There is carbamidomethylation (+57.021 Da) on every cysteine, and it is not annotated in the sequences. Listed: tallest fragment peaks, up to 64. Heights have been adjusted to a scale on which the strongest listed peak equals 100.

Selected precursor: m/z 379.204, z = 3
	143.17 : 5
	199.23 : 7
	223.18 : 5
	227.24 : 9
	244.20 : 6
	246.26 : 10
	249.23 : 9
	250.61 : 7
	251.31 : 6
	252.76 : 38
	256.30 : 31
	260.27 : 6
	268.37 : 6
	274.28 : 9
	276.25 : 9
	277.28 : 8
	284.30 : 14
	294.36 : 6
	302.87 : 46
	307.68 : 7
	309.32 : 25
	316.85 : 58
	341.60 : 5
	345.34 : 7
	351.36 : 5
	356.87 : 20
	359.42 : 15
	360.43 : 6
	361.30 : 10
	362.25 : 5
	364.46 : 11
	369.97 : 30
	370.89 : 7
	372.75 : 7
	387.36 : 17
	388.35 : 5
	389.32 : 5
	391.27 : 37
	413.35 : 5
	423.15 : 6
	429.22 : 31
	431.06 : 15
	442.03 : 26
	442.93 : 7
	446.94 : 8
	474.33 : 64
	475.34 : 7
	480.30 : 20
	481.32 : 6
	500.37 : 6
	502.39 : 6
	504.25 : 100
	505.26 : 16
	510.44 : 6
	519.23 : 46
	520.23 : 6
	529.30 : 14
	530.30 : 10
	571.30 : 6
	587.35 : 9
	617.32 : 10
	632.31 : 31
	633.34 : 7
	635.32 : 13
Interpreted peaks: 276.25 y2 | 391.27 y3 | 504.25 y4 | 252.76 y4++ | 617.32 y5 | 309.32 y5++ | 446.94 y8++ | 244.20 b2 | 519.23 b5 | 260.27 b5++ | 632.31 b6 | 316.85 b6++ | 505.26 y4 isotope | 520.23 b5 isotope | 633.34 b6 isotope
Call: DKAGFLLDEK
Confidence in the match: leaning
Not ruled out: QFSRLGYHK, doubtful
More than one sequence is compatible with the scan.
Neutral mass: 1134.590 Da

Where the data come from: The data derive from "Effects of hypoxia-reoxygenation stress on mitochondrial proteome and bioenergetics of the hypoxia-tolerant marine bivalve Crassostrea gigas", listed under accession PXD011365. The sample was obtained from Magallana gigas. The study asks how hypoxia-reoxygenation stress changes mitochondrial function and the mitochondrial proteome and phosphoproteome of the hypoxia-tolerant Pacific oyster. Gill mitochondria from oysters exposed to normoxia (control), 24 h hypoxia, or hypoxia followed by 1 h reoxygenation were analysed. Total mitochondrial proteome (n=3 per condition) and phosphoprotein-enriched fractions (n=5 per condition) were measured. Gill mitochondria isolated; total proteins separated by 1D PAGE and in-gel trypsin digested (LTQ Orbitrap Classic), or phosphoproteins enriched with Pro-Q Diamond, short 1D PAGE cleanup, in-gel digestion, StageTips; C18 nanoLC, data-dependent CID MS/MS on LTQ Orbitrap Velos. Recorded for this sample: material: gill mitochondria; extract: phosphoprotein-enriched mitochondrial proteins. Digestion was done with trypsin. Expect fragment mass errors of up to 0.5 m/z.